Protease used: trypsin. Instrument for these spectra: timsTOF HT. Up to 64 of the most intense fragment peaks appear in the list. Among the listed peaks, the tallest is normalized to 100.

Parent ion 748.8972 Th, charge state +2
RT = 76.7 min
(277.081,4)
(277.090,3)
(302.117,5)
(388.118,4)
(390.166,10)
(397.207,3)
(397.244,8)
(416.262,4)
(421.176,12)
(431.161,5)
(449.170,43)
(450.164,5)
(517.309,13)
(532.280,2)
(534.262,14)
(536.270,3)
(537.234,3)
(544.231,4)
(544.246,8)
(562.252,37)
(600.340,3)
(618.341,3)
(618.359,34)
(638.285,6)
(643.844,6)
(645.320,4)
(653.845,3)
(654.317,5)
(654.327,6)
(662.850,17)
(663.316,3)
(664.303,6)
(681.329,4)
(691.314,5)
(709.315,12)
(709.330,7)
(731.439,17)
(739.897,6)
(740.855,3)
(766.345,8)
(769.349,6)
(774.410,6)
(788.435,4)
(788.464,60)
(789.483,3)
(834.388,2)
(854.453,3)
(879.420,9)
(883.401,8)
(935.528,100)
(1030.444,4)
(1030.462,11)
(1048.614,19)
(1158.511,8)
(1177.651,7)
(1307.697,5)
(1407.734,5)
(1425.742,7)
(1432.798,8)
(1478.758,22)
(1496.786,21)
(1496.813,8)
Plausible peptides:
1) ATM(ox)EIFGLTTQLR 99%
Elemental formula: C65H109N17O21S; Theoretical neutral mass: 1495.7705 Da; Share of listed intensity explained: 74%; Bonds covered: 10 of 12; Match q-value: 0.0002; Protein match: Phage protein (A0A6M4B7D8); Protein positions: 40-52; Order not shown by the fragments: Q11-R13
Ions assigned: b3-H2O at 302.117 | int(M(ox)EI) at 390.166 | y3 at 416.262 | a4 at 421.176 | b4-H2O at 431.161 | b4 at 449.170 | y4 at 517.309 | a5 at 534.262 | int(M(ox)EIF) at 537.234 | b5-H2O at 544.246 | b5 at 562.252 | y5-H2O at 600.340 | y5 at 618.359 | b6-CH4SO at 645.320 | y11-H2O++ at 653.845 | y11-NH3++ at 654.327 | y11++ at 662.850 | a6 at 681.329 | b6-H2O at 691.314 | b6 at 709.315 | y6 at 731.439 | precursor-H2O++ at 739.897 | b7 at 766.345 | y7 at 788.464 | b8 at 879.420 | y8 at 935.528 | y9 at 1048.614 | y10 at 1177.651 | y12-H2O at 1407.734 | y12 at 1425.742 | precursor at 1496.786